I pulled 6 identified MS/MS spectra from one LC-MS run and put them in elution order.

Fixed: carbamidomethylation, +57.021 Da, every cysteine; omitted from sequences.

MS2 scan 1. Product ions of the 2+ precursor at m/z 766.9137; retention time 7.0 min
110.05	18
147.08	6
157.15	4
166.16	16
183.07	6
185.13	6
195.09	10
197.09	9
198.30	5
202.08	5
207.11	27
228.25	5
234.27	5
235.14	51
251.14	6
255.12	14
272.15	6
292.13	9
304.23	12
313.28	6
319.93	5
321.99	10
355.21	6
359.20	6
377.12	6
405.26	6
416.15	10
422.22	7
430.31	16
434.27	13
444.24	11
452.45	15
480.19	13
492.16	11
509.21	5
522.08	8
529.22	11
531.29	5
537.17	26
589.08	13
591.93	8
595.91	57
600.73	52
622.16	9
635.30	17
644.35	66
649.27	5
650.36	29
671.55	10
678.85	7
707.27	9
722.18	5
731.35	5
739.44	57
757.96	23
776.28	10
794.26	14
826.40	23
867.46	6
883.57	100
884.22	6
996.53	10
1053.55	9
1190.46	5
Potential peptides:
* ASSPHGLGSPLVASPR | very strong, 99%
Mods: none | Precursor mass error: +1.4 ppm | Intensity explained: 58% | Residues whose order the peaks leave open: P10-L11, P15-R16
Peak labels: imm(H) = 110.05, y1-18 = 157.15, b3-18 = 228.25, y2-17 = 255.12, y2 = 272.15, y3 = 359.20, y4 = 430.31, b5 = 480.19, a6 = 509.21, y5 = 529.22, b6 = 537.17, y12^2+ = 595.91, a7 = 622.16, y13^2+ = 644.35, b7 = 650.36, y14-18^2+ = 678.85, b8 = 707.27, y15^2+ = 731.35, y7 = 739.44, precursor-18^2+ = 757.96, b9-18 = 776.28, b9 = 794.26, y8 = 826.40, y9 = 883.57, y10 = 996.53, y11 = 1053.55, y12 = 1190.46

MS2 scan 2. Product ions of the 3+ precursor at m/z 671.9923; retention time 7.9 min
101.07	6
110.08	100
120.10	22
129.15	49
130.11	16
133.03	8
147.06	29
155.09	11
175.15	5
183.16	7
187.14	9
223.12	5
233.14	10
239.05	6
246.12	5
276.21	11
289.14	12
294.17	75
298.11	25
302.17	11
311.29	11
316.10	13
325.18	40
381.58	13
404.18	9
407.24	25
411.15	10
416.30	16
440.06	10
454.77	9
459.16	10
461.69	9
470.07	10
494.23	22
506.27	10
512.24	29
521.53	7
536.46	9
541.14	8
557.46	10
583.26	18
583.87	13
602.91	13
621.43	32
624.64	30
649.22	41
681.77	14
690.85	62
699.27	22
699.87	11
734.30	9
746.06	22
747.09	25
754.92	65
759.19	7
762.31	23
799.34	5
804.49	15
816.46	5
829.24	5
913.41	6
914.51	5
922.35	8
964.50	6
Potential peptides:
* HCLTHICQDTNQVLFK | very strong, 99%
Mods: only the fixed ones | Precursor mass error: -0.5 ppm | Intensity explained: 61% | Residues whose order the peaks leave open: H1-C2, T10-N11
Peak labels: imm(H) = 110.08, imm(F) = 120.10, y1-18 = 129.15, y1 = 147.06, y2 = 294.17, b2 = 298.11, b5^2+ = 325.18, b6^2+ = 381.58, y3 = 407.24, b3 = 411.15, b7^2+ = 461.69, b4-18 = 494.23, y4 = 506.27, b4 = 512.24, b9^2+ = 583.26, b5 = 649.22, b11-18^2+ = 681.77, b11^2+ = 690.85, b12^2+ = 754.92, b6 = 762.31, b13^2+ = 804.49, b7 = 922.35, y8 = 964.50

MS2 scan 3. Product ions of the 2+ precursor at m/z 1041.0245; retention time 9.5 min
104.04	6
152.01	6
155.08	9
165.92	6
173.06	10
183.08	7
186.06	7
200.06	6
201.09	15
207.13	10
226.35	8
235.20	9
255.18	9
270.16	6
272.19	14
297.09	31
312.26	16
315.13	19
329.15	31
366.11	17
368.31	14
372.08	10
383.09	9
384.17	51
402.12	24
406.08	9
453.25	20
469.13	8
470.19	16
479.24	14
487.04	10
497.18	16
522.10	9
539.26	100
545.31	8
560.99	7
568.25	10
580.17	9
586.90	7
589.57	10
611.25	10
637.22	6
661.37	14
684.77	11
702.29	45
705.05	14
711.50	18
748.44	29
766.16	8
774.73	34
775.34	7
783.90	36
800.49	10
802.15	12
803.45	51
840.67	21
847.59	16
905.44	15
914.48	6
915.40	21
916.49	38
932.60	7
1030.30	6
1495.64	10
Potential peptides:
* EANSLASSGPHNLTYPLGPR | very strong, 99%
Mods: none | Precursor mass error: +0.3 ppm | Intensity explained: 59% | Residues whose order the peaks leave open: E1-A2, G9-P10, H11-N12, P16-L17, P19-R20
Peak labels: a2 = 173.06, b2-18 = 183.08, b2 = 201.09, y2-17 = 255.18, y2 = 272.19, b3-18 = 297.09, b3 = 315.13, y3 = 329.15, b4-18 = 384.17, b4 = 402.12, b5-18 = 497.18, y5 = 539.26, b6-18 = 568.25, y12^2+ = 661.37, y6 = 702.29, y13^2+ = 705.05, y14^2+ = 748.44, y15^2+ = 783.90, y7 = 803.45, y16^2+ = 840.67, b18^2+ = 905.44, b10 = 914.48, y8 = 916.49, y14 = 1495.64

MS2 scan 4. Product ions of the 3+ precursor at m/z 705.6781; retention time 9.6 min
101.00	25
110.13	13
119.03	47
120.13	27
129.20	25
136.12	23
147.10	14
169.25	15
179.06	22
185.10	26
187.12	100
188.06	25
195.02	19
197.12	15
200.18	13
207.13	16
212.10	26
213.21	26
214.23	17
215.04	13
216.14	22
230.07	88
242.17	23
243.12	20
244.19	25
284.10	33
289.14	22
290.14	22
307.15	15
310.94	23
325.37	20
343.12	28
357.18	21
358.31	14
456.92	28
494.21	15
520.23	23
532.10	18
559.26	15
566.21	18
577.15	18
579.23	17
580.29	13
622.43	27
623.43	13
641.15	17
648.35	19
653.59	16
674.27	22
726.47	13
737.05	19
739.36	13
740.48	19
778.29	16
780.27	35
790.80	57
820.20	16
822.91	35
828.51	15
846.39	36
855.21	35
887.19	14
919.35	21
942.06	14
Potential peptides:
* TQLQSFSQYIENRPEM[Oxidation]K | very strong, 98%
Mods: oxidation on M16 | Precursor mass error: +1.0 ppm | Intensity explained: 18% | Residues whose order the peaks leave open: T1-Q2, S5-I10, E11-R13, P14-M16
Peak labels: imm(Y) = 136.12, y1 = 147.10, b2-18 or y3^2+ = 212.10, b2 = 230.07, b3 = 343.12, y4 = 520.23, y13^2+ = 822.91, y14^2+ = 887.19, y7 = 919.35

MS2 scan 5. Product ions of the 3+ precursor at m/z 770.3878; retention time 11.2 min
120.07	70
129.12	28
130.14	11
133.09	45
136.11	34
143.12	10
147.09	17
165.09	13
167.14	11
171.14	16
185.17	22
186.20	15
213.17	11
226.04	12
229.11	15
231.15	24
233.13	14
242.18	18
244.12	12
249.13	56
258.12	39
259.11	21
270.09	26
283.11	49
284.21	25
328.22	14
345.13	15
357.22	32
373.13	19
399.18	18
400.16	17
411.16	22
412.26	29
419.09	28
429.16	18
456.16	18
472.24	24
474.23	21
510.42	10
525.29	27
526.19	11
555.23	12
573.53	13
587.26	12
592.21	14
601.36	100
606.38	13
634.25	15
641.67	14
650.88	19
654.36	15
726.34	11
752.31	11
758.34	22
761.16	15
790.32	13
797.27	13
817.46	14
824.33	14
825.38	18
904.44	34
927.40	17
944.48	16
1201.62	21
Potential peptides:
* EFCTDSGLVVPSISYELHKK | strong, 90%
Mods: only the fixed ones | Precursor mass error: +0.3 ppm | Intensity explained: 38% | Residues whose order the peaks leave open: E1-G7, L8-V9, P11-I13, H18-K19
Peak labels: imm(F) = 120.07, imm(Y) = 136.11, y1 = 147.09, a2 = 249.13, y2-17 = 258.12, y3 = 412.26, b3-18 = 419.09, y4 = 525.29, y4 13C = 526.19, y10^2+ = 601.36, y11^2+ = 650.88, y5 = 654.36, b7 = 797.27, y6 = 817.46, y7 = 904.44, y10 = 1201.62

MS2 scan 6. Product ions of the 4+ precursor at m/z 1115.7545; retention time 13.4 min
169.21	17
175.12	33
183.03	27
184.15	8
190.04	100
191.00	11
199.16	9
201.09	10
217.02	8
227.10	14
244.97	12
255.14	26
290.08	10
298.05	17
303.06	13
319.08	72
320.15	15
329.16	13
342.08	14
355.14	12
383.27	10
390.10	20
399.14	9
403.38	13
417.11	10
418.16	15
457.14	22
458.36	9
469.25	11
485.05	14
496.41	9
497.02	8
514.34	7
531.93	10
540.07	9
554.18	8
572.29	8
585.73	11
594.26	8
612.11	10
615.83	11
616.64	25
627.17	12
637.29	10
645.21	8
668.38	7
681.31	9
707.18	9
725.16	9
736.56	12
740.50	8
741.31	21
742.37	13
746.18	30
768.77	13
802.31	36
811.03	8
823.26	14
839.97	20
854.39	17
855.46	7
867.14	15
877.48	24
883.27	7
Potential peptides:
* [Acetyl]-M[Oxidation]EVSGPEDDPFLSQLHQVQCPVCQQMMPAAHINSHLDR | strong, 90%
Mods: acetylation on the N-terminus and oxidation on M1 | Precursor mass error: -0.5 ppm | Intensity explained: 34% | Residues whose order the peaks leave open: S4-Q24, Q25-M27, P28-A29, S34-L36
Peak labels: y1 = 175.12, b1 = 190.04, y2 = 290.08, b2 = 319.08, b3 = 418.16, y8^2+ = 496.41, y9^2+ = 531.93, y11^2+ = 615.83, y5 = 627.17, y6 = 741.31, y6 13C = 742.37, y14^2+ = 811.03, y7 = 854.39, y7 13C = 855.46

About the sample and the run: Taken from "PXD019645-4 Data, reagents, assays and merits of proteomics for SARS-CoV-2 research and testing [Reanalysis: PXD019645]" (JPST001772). The proteins underwent trypsin digestion. MS/MS acquired on Orbitrap Fusion Lumos. The fragment scans are low resolution (about ±0.5 m/z).